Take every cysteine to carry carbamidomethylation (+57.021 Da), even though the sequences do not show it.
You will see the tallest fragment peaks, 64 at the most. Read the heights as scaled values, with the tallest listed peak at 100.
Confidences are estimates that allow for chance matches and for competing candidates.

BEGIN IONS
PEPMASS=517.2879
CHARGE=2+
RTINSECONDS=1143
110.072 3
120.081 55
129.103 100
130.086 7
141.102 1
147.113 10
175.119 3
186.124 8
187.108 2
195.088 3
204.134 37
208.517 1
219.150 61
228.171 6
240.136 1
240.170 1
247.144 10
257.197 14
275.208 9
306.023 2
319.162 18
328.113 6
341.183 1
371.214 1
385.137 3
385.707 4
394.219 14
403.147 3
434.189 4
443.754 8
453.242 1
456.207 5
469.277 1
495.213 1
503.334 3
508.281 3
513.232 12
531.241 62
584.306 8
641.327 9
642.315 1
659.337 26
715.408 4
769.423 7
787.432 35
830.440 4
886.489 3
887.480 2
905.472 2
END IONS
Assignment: FVKKPDDGK (confident, 99%)
Mods: none
Mass error: +0.8 ppm
Explained intensity: 92%
Organism: Homo sapiens
Observed mass: 1032.561 Da
Residues whose order the peaks leave open: none
Peak annotations: 147.113 -> y1 +K; 204.134 -> y2 +G; 319.162 -> y3 +D; 434.189 -> y4 +D; 531.241 -> y5 +P; 659.337 -> y6 +K; 787.432 -> y7 +K; 394.219 -> y7++; 443.754 -> y8++ +V; 247.144 -> b2 +FV; 503.334 -> b4 +KK; 715.408 -> b6 +PD; 830.440 -> b7 +D; 129.103 -> y1-H2O; 130.086 -> y1-NH3; 186.124 -> y2-H2O; 187.108 -> y2-NH3; 513.232 -> y5-H2O; 641.327 -> y6-H2O; 642.315 -> y6-NH3; 769.423 -> y7-H2O; 385.707 -> y7-NH3++; 219.150 -> a2; 508.281 -> p-H2O++; 228.171 -> int(VK); 257.197 -> int(KK); 328.113 -> int(PDD); 341.183 -> int(KPD); 385.137 -> int(PDDG); 456.207 -> int(KPDD); 469.277 -> int(KKPD); 120.081 -> immonium F

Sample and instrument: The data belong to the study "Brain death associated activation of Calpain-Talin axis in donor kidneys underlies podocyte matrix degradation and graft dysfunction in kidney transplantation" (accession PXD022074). The sample was obtained from Homo sapiens. Conditions of this sample: run type: fraction series; material: kidney cortex biopsy, pooled; fraction: gel slice 19. The proteins were cleaved with trypsin. Spectra from Q Exactive HF.